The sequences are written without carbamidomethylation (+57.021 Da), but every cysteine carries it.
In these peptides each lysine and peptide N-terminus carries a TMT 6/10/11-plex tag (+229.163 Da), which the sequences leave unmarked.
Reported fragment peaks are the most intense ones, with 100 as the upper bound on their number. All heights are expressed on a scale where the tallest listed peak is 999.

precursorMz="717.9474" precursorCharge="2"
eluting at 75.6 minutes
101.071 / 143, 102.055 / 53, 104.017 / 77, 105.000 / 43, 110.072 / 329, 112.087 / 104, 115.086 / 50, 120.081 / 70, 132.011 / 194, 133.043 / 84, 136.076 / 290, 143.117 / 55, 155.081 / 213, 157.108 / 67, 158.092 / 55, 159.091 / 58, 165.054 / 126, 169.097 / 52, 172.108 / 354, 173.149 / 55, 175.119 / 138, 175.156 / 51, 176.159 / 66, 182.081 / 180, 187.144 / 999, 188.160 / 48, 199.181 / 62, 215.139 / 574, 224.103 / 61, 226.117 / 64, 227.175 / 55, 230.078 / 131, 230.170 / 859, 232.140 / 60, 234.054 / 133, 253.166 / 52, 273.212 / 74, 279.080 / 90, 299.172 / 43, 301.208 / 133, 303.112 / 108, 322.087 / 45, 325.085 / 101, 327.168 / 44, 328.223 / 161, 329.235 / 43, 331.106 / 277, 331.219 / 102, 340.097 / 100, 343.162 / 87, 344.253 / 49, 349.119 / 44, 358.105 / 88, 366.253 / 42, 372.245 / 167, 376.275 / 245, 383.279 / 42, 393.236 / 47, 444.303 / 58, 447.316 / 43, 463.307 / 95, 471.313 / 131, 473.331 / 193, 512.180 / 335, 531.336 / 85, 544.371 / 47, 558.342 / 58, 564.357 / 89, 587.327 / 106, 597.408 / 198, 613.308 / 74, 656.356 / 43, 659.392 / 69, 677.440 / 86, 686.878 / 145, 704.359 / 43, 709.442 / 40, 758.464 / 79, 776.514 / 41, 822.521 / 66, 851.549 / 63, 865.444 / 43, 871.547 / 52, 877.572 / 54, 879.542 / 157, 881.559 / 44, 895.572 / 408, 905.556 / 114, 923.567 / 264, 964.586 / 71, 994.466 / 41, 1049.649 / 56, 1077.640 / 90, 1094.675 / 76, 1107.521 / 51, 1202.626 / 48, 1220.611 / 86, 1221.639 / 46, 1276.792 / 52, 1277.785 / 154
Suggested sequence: AAVSTVLTSK
How sure: fairly confident, 90%
Competing matches: none
Mods: only the fixed ones; Formula: C58[13C]8H117N13[15N]2O19; Calculated monoisotopic mass: 1433.8859 Da; Mass error: -4.0 ppm; Explained intensity: 19%; Specificity: one end was not made by the enzyme; Residues the ladder does not order: none
Explained peaks:
376.275 y(1)
463.307 y(2)
564.357 y(3)
677.440 y(4)
776.514 y(5)
964.586 y(7)
301.208 b(1)
372.245 b(2)
471.313 b(3)
558.342 b(4)
659.392 b(5)
758.464 b(6)
871.547 b(7)
273.212 a(1)
344.253 a(2)
709.442 parent-NH3²⁺
230.170 intact tag

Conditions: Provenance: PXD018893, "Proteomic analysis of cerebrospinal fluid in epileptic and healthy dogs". The sample material stems from Canis lupus familiaris. Conditions of this sample: material: cerebrospinal fluid. Enzymatic digestion was performed using trypsin. Spectra were acquired on Q Exactive Plus.